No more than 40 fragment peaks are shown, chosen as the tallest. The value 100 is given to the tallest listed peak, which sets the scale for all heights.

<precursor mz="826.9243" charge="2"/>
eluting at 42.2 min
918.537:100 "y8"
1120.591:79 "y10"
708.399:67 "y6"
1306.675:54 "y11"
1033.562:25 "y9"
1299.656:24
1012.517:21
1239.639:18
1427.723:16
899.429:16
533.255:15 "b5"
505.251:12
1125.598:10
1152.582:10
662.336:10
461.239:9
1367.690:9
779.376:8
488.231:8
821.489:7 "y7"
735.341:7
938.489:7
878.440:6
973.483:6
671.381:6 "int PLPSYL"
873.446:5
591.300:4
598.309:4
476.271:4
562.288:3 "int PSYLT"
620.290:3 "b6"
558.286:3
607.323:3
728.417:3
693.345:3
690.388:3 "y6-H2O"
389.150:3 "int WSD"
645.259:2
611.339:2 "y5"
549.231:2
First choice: AGAFWSDPLPSYLTK
Confidence: confident, 99%
PTMs: none | Molecular formula: C79H113N17O22 | Precursor mass error: +5.7 ppm | Intensity explained: 62% | Backbone bonds with an ion: 7 of 14 | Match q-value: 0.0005 | Neutral mass: 1651.834 Da | Order taken from the database: A1-F4, S11-K15

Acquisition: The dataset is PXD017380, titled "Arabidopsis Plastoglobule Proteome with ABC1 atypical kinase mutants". The sample was taken from Arabidopsis thaliana. Conditions of this sample: strain: Col-0; time: 2.5 weeks growth; medium: soil, 16 hour photoperiod. The peptides come from proteins digested with trypsin. The instrument used was Q Exactive.